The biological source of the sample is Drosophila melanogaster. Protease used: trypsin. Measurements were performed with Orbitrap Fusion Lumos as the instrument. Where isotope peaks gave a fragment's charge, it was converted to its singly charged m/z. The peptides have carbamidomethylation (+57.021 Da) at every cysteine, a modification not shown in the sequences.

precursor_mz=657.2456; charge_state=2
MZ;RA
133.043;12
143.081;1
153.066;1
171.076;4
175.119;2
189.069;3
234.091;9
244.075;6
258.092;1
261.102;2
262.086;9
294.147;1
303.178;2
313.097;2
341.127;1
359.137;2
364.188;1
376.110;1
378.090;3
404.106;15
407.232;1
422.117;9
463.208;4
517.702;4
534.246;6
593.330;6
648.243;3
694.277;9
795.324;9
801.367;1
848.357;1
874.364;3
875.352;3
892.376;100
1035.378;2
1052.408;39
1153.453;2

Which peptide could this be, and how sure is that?
CTCPTCACQR [99%]

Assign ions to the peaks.
133.043 is a1; 175.119 is y1; 234.091 is a2; 244.075 is b2-H2O; 258.092 is internal-CP; 262.086 is b2; 303.178 is y2; 341.127 is internal-TCP-H2O; 359.137 is internal-TCP; 404.106 is b3-H2O; 422.117 is b3; 463.208 is y3; 517.702 is y8-H2O++; 534.246 is y4; 648.243 is precursor-H2O++; 694.277 is y5; 795.324 is y6; 874.364 is y7-H2O; 875.352 is y7-NH3; 892.376 is y7; 1035.378 is y8-NH3; 1052.408 is y8; 1153.453 is y9

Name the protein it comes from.
H(+)-transporting two-sector ATPase (Vha68-3, Q9VK47), residues 49 to 58.

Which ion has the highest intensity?
Peak m/z 892.376 -> y7: the last 7 residues (PTCACQR), charge 1+.